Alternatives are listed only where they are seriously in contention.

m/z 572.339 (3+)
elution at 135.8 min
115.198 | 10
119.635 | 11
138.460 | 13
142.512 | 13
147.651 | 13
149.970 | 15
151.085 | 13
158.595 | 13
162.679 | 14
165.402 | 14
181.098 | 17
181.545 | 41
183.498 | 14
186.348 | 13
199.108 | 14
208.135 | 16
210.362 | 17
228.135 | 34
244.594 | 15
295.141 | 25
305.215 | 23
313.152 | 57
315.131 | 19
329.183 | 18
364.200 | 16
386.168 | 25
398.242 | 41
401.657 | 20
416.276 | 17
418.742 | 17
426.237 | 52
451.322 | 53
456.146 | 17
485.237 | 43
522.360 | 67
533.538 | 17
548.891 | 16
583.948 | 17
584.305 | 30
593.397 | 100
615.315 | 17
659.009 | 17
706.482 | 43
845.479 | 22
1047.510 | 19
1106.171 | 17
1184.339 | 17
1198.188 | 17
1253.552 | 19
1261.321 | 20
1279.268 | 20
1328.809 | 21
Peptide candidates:
* GAVDAAVPTNIIAAK[TMTpro] (confidence 0.99)
Explained intensity: 44% | Bonds covered: 7 of 14 | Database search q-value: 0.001 | Observed mass: 1713.995 Da
Annotation:
b3: 228.135
int(PTN-H2O): 295.141
whole tag: 305.215
int(PTN): 313.152
int(TNI): 329.183
int(PTNI): 426.237
y1: 451.322
b6: 485.237
y2: 522.360
b7: 584.305
y3: 593.397
y4: 706.482

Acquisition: The sample material stems from Mus musculus. Sample conditions: strain: Ts65Dn x B6C3F1 offspring; material: cerebral cortex synaptic fraction; extract: Triton-insoluble synaptic fraction. The peptides result from digestion with trypsin. MS/MS acquired on Orbitrap Fusion.